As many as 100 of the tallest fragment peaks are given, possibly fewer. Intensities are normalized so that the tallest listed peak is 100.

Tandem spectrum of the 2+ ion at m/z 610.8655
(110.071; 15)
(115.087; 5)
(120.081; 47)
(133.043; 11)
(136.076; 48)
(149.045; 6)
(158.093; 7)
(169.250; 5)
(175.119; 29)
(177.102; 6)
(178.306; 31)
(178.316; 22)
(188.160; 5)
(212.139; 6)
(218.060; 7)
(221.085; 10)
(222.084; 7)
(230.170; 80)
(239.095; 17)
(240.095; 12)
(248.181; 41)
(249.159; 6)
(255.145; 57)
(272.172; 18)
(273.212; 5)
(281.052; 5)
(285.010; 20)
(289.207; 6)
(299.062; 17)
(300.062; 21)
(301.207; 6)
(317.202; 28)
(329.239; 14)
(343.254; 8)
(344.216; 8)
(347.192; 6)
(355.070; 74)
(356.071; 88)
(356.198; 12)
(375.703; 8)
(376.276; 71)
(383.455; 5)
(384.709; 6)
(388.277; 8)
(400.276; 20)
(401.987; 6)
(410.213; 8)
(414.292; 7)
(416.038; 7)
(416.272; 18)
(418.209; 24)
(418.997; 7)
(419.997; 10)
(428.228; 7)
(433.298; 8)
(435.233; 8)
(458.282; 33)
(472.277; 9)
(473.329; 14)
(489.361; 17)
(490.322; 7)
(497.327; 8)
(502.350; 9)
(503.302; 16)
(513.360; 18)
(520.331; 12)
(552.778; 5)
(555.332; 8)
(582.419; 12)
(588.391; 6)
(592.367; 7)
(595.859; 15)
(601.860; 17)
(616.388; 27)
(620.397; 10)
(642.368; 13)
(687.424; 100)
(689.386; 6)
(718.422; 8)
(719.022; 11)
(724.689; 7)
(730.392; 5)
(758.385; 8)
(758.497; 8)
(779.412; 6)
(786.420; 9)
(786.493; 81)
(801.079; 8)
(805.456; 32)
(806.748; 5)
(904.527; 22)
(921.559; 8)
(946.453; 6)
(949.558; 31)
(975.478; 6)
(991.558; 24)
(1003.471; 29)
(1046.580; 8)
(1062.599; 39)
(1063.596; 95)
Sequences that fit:
1) (tmt)-SVSLAVYPR - very high
Bond coverage: 8 of 8; Neutral mass: 1219.716 Da; Residues the ladder does not order: none
Marked peaks: 136.076 -> imm Y, 158.093 -> y1-17, 175.119 -> y1, 230.170 -> whole tag, 255.145 -> y2-17, 272.172 -> y2, 289.207 -> a1, 317.202 -> b1, 388.277 -> a2, 416.272 -> b2, 418.209 -> y3-17, 435.233 -> y3, 503.302 -> b3, 588.391 -> a4, 601.860 -> parent-18^2+, 616.388 -> b4, 687.424 -> b5, 718.422 -> y6, 758.497 -> a6, 786.493 -> b6, 805.456 -> y7, 904.527 -> y8, 921.559 -> a7, 949.558 -> b7

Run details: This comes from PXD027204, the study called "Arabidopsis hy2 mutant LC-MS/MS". The sample analysed here came from Arabidopsis thaliana. Recorded for this sample: strain: Col-4; material: seedlings; genotype: wild type; medium: half-strength Murashige and Skoog, 1% sucrose, agar; fraction: 5. The protease here was trypsin. Instrument and fragmentation method: Orbitrap Fusion Lumos, HCD.